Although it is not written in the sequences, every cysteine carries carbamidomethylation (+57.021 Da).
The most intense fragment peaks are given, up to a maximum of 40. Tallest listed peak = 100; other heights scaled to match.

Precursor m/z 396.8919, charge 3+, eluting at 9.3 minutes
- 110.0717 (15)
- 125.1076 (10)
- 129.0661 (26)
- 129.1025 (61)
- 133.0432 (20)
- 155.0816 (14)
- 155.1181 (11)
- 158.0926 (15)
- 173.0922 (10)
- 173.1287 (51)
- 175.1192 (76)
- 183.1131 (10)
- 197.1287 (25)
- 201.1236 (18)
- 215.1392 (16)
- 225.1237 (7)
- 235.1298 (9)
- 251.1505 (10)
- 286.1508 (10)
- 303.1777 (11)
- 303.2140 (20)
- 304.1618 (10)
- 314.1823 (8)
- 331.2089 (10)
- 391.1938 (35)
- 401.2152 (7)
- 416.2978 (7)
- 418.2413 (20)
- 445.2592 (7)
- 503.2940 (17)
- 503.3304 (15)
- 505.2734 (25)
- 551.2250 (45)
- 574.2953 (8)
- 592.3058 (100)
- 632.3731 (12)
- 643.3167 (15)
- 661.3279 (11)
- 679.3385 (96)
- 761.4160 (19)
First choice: EAVKEESIKR, very strong, 99%
Modifications: none; Precursor error: +2.4 ppm; Bonds covered: 7 of 9; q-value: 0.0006; Residues the ladder does not order: E1-V3
Assigned peaks: {"175.1192": "y1", "303.2140": "y2", "761.4160": "y6", "158.0926": "y1-NH3", "503.3304": "y4", "632.3731": "y5", "173.0922": "a2", "445.2592": "y7++", "416.2978": "y3"}

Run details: The sample material stems from Mus musculus. Sample details: strain: C57BL/6J; material: isolated lung alveolar type 2 cells; genotype: wild type (WT/CreERT). Peptides were generated by digestion with trypsin. Spectra from Q Exactive HF, fragmentation method HCD.